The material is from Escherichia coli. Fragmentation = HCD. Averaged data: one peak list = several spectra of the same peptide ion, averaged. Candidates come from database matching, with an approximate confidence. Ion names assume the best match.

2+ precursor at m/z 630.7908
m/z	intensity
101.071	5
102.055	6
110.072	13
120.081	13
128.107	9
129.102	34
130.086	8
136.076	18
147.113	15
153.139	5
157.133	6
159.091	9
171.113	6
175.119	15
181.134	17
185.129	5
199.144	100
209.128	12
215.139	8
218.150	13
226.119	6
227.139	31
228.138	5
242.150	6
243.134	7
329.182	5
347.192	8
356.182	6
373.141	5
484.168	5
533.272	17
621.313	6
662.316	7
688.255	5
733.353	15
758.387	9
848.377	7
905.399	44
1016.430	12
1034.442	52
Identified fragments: y1 (147.11); y2 (218.15); y3 (347.19); y4 (533.27); y5 (662.32); y6 (733.35); y7 (848.38); y8 (905.40); y9 (1034.44); b2 (227.14); b3 (356.18); y1-H2O (129.10); y1-NH3 (130.09); y3-H2O (329.18); y9-H2O (1016.43); b2-H2O (209.13); a2 (199.14); LE-CO internal (215.14); LE internal (243.13); EGDA internal (373.14); immonium E (102.06); immonium W (159.09); b2 13C (228.14)
Best match: (+42.01)-ALEGDAEWEAK
Confidence: 99%
Other contenders: none close
Calculated mass: 1259.5670 Da
Backbone bonds with an ion: 9 of 10